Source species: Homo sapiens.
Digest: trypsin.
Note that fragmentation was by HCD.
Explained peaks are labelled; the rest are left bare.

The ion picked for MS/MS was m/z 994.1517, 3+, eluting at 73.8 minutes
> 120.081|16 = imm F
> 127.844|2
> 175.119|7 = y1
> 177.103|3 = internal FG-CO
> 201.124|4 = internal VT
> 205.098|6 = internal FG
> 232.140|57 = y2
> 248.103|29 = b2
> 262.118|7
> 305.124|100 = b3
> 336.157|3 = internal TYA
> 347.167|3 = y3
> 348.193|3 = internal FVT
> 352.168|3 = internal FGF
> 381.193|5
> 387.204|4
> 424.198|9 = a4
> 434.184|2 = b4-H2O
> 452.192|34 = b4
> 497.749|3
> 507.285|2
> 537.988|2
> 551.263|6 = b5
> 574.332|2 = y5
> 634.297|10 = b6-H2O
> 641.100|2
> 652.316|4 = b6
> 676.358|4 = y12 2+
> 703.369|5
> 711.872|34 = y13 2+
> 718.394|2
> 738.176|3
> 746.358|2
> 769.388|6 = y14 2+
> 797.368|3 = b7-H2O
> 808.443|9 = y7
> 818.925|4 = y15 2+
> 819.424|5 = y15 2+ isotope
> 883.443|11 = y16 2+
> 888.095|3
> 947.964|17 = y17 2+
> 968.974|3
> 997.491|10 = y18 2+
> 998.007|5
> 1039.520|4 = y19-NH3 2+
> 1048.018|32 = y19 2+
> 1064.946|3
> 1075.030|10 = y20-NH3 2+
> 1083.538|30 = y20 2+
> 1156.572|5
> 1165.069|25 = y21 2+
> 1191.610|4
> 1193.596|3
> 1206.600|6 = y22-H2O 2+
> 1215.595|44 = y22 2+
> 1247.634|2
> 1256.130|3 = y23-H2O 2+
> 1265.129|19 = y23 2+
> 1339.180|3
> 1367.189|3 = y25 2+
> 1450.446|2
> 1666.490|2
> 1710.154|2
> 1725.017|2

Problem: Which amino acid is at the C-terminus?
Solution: Arginine, R.

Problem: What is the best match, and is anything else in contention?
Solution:
1. [+43.0058]-GFGFVTYATVEEVDAAMNARPHKVDGR 0.99

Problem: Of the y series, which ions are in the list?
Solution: y1, y2, y3, y5, y7, y12, y13, y14, y15, y16, y17, y18, y19, y20, y21, y22, y23 and y25.

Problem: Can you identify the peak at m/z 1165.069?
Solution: mz=1165.069; ion=y21 2+; description=the last 21 residues (YATVEEVDAAMNARPHKVDGR), charge 2+

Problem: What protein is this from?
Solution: Heterogeneous nuclear ribonucleoprotein A1 (HNRNPA1, P09651), residues 56 to 82 (not unique: other genes encoding it, 1).

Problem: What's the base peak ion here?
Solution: Assignment for m/z 305.124: b3, i.e. the first 3 residues (GFG), charge 1+.